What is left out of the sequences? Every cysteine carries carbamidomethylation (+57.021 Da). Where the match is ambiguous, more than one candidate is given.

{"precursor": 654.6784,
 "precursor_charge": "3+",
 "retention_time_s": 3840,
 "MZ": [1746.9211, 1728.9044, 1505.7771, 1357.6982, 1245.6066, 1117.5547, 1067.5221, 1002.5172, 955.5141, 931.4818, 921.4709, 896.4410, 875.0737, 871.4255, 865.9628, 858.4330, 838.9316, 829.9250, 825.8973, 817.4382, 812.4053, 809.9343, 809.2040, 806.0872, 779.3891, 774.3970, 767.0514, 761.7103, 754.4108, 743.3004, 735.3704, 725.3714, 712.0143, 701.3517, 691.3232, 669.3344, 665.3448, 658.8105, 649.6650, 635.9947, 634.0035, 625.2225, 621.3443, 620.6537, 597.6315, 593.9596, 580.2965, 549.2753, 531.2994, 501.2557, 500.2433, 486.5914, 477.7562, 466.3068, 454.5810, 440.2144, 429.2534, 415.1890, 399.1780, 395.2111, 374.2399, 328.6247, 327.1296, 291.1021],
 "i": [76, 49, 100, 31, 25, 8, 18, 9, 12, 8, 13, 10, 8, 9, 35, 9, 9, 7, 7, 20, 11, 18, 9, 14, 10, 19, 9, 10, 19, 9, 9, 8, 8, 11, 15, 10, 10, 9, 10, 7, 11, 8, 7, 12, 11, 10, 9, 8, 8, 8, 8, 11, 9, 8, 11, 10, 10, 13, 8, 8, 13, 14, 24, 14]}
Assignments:
b3-NH3+	327.1296
b4-NH3+	440.2144
y8++	477.7562
y13++	809.9343
y7+	817.4382
y9+	1117.5547
y10+	1245.6066
y12+	1505.7771
y14-H2O+	1728.9044
y14+	1746.9211
Possible peptides:
#1 SQQLFLQYHNELNSLK, 90%
Monoisotopic mass: 1961.0007 Da; Matched intensity: 36%; Bonds covered: 7 of 15; Source protein: Exodeoxyribonuclease 7 large subunit (SAMN05444388_11652, A0A1M5V8Z8); Position in protein: 311-326; Taxon: Flavobacterium johnsoniae; Residues the ladder does not order: S1-Q2, F5-L6, N10-K16

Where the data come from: The material is from Flavobacterium johnsoniae. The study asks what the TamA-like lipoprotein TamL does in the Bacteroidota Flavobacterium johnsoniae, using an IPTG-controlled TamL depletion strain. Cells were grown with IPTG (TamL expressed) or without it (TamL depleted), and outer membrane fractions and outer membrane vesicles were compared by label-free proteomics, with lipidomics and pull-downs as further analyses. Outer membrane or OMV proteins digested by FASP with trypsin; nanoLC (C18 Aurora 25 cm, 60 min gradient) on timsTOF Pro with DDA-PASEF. Proteins were digested with trypsin. Mass spectrometer used: timsTOF Pro.